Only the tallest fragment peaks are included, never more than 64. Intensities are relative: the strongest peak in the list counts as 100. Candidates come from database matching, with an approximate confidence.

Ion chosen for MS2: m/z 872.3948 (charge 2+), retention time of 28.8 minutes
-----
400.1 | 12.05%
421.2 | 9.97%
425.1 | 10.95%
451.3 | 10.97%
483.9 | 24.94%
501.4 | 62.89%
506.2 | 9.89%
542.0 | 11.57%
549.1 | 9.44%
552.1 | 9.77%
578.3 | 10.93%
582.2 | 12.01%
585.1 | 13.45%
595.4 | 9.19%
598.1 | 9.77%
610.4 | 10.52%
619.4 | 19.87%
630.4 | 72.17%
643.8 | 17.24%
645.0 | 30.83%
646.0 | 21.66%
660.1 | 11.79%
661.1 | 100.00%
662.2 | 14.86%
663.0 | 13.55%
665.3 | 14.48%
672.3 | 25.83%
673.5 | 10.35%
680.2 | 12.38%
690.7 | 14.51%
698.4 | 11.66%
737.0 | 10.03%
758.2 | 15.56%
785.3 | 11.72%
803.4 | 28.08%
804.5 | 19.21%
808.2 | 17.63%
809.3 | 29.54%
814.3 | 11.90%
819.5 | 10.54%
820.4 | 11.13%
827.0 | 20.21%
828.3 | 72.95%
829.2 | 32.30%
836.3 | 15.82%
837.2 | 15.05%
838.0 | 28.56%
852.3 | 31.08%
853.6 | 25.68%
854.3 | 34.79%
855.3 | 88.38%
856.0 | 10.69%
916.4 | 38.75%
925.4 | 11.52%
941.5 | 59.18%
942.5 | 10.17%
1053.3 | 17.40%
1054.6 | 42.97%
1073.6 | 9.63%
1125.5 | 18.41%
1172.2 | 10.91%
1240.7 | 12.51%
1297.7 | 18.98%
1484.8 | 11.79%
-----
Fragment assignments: y5 665.3 | y6 +Y 828.3 | y7 +I 941.5 | y8 +L 1054.6 | y9 +A 1125.5 | y10 +D 1240.7 | y11 +G 1297.7 | b6 619.4 | b8 +AL 803.4 | b9 +I 916.4 | b7-18 672.3 | b8-18 785.3 | b7-18 isotope 673.5 | y6 isotope 829.2 | y7 isotope 942.5
Assignment: M[Oxidation]IDAGDALIYM[Dioxidation]EPEK
Match confidence: 90%
Elemental formula: C74H118N16O28S2 | Error: +0.4 ppm | Share of listed intensity explained: 29% | Protein: Leucine--tRNA ligase, cytoplasmic (LARS1, Q9P2J5) | Residues: 498-512 | Observed mass: 1742.775 Da | Residues whose order the peaks leave open: M1-A4, M11-K15

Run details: The sample was prepared from Homo sapiens. Recorded for this sample: strain: HEK293T; material: cells; extract: anti-Flag affinity purification eluate, in-gel tryptic digest. The digest was prepared with trypsin. How were the spectra acquired? On Orbitrap Fusion Lumos, using CID. Fragment m/z values are accurate only to about 0.5.